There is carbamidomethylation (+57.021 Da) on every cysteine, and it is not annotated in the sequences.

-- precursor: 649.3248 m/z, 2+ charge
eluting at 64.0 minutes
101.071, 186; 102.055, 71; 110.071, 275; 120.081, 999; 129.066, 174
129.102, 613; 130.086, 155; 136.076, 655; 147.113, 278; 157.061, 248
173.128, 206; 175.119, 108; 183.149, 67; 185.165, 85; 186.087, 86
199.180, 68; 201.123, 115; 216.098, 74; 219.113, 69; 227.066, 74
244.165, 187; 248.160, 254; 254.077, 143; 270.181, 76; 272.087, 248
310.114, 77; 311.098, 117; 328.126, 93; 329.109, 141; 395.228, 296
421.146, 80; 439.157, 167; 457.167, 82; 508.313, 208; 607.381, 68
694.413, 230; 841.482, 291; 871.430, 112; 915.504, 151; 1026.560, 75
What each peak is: 101.071 imm. Q, 120.081 imm. F, 129.066 a1, 129.102 y1-H2O, 130.086 y1-NH3, 147.113 y1, 157.061 b1, 186.087 internal-GQ, 248.160 y2, 254.077 b2-H2O, 272.087 b2, 311.098 b3-H2O, 329.109 b3, 395.228 y3, 439.157 b4-H2O, 457.167 b4, 508.313 y4, 607.381 y5, 694.413 y6, 841.482 y7, 1026.560 y9
First choice: [+27.9949]-QDGQFSVLFTK
Confidence: 85%
Other possibilities: none close
Molecular formula: C59H88N14O19
Calculated monoisotopic mass: 1296.6350 Da
Precursor error: +0.0 ppm
Bonds covered: 10 of 10
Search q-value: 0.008
Protein: Alpha-2-HS-glycoprotein (AHSG, P12763)
Location: 121-131
Neutral mass: 1296.635 Da
Stretches of unproven order: none

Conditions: Species in the dataset: Homo sapiens and Mycobacterium tuberculosis H37Rv. Recorded for this sample: material: exhaled breath condensate; extract: total protein, trypsin digest. The enzyme used for digestion was trypsin. Instrument used: Q Exactive HF-X.